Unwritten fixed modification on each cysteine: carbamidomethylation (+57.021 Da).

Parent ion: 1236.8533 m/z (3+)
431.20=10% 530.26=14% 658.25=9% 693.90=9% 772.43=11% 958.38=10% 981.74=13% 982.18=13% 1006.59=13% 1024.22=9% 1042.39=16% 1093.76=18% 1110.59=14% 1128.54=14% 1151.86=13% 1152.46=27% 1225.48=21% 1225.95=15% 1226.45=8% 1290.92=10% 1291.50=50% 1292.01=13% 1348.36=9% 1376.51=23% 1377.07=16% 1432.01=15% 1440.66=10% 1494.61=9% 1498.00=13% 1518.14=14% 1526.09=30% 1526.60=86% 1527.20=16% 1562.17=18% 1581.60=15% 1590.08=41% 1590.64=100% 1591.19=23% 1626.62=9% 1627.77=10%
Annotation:
1006.59: y17++
1042.39: y18++ +A
1152.46: y20++ +GY
1225.48: y21++ +F
1291.50: y22++ +M
1376.51: y24++ +GI
1498.00: y26++ +DQ
1526.60: y27++ +G
1590.64: y29++ +GA
1093.76: y30+++ +V
431.20: b4+
530.26: b5+ +V
658.25: b7+ +GA
958.38: b10+ +GDQ
1128.54: b12+ +GI
1626.62: b16+
1110.59: b12-H2O+
1627.77: b16+ iso1
Best hit: SDLDVGAGDQGIMFGYASDETENCM[+15.9949]PLTHMMATK (35%); else SDLDVGAGDQGIMFGYASDETENCMPLTHM[+15.9949]MATK (25%); else SDLDVGAGDQGIMFGYASDETENCMPLTHMM[+15.9949]ATK (25%)
From protein: methionine adenosyltransferase (AB1Y20_005107, A0AB34J5M7)
Residues: 131-164

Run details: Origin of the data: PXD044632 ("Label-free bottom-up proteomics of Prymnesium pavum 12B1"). Taxonomy: Prymnesium parvum. The sample: strain: 12B1; material: lyophilized cell pellet; extract: tryptic peptides (urea/SDS lysate). enzyme=trypsin. The mass spectrometer used was Orbitrap Fusion, with CID as the fragmentation method. Expect fragment mass errors of up to 0.5 m/z.